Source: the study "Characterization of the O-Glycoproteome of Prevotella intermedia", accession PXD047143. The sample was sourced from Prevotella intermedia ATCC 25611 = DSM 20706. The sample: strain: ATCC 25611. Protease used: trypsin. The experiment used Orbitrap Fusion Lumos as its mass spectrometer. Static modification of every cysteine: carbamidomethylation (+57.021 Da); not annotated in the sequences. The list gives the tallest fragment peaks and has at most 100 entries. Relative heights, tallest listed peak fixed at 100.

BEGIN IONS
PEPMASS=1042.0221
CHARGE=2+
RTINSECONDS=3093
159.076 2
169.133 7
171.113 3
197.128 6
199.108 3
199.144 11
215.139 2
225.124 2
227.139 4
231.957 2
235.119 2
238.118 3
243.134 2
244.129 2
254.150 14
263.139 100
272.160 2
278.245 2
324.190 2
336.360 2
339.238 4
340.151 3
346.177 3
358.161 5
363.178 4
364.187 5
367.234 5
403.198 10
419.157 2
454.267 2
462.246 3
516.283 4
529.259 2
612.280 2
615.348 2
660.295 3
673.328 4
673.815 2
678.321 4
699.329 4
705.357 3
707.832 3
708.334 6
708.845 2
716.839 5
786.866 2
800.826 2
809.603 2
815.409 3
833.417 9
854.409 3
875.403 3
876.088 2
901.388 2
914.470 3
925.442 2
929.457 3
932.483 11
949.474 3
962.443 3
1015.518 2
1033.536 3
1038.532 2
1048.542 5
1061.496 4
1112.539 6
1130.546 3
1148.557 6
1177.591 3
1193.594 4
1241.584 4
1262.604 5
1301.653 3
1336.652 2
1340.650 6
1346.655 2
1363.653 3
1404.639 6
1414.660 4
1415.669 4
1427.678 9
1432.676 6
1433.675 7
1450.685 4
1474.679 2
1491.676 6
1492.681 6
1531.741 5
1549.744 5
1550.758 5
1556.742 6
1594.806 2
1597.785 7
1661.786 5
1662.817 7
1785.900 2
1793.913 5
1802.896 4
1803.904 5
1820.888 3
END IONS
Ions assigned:
ion	m/z
int GT	159.076
int LG	171.113
int TP	199.108
a2	215.139
b2-H2O	225.124
int PH	235.119
b2	243.134
int LGT-H2O	254.150
y2	263.139
int LGT	272.160
b3-H2O	340.151
y3-H2O	346.177
b3	358.161
int PHQ	363.178
y3	364.187
y4-H2O	403.198
int PHQV	462.246
y5-H2O	516.283
y6-H2O	615.348
b12-H2O^2	673.328
b12-NH3^2	673.815
int PHQVTD	678.321
b6	705.357
b13-H2O^2	716.839
b7-H2O	815.409
b7	833.417
b8-H2O	914.470
b8	932.483
b9-H2O	1015.518
b9	1033.536
b10-H2O	1130.546
b10	1148.557
b11	1262.604
b12	1363.653
b13-H2O	1432.676
b13-H2O isotope	1433.675
b13	1450.685
b14-H2O	1531.741
b14	1549.744
b14 isotope	1550.758
b15	1662.817
b17-H2O	1802.896
b17-H2O isotope	1803.904
b17	1820.888
Suggested sequence: ELDLPHQVTDNTSVLGTPF (firm, 99%)
PTMs: none
Calculated mass: 2082.0269 Da
Explained intensity: 57%
Cleavages seen: 14 of 18
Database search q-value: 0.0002
Protein match: Riboflavin biosynthesis protein RibBA (ribBA, A0A2A6EET6)
Position in protein: 70-88
Cleavage: one end was not made by the enzyme